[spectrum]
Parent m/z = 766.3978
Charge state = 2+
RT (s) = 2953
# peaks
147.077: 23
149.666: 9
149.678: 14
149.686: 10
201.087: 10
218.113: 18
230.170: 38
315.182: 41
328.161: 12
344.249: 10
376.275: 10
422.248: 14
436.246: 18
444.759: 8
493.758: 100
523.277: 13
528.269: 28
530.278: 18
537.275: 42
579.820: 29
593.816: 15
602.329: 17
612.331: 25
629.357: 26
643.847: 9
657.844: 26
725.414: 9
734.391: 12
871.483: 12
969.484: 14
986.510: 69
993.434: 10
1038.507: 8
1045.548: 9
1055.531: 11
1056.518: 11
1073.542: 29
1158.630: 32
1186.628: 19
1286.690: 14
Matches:
1. [TMT6plex]-RQDLEDSLQAQ 99%
Chemical formula: C60[13C]4H107N18[15N]O24
Precursor mass error: -2.0 ppm
Cleavages seen: 7 of 10
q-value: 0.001
Protein match: Spectrin alpha chain, non-erythrocytic 1 (Sptan1, P16546)
Residues: 883-893
Neutral mass: 1530.781 Da
Ions assigned: y1 147.077 | y2-NH3 201.087 | y2 218.113 | whole tag 230.170 | y3-H2O 328.161 | b5 2+ 436.246 | b6 2+ 493.758 | b7 2+ 537.275 | b8 2+ 593.816 | b3-NH3 612.331 | b3 629.357 | b9 2+ 657.844 | b4-NH3 725.414 | b5 871.483 | b6-NH3 969.484 | b6 986.510 | a7 1045.548 | b7-H2O 1055.531 | b7-NH3 1056.518 | b7 1073.542 | a8 1158.630 | b8 1186.628

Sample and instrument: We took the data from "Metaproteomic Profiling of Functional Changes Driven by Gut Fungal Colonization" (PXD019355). Biological source: Mus musculus. Sample conditions: material: jejunal tissue. The proteins were cleaved with trypsin. Fragmentation by HCD; spectra measured on Orbitrap Fusion Lumos.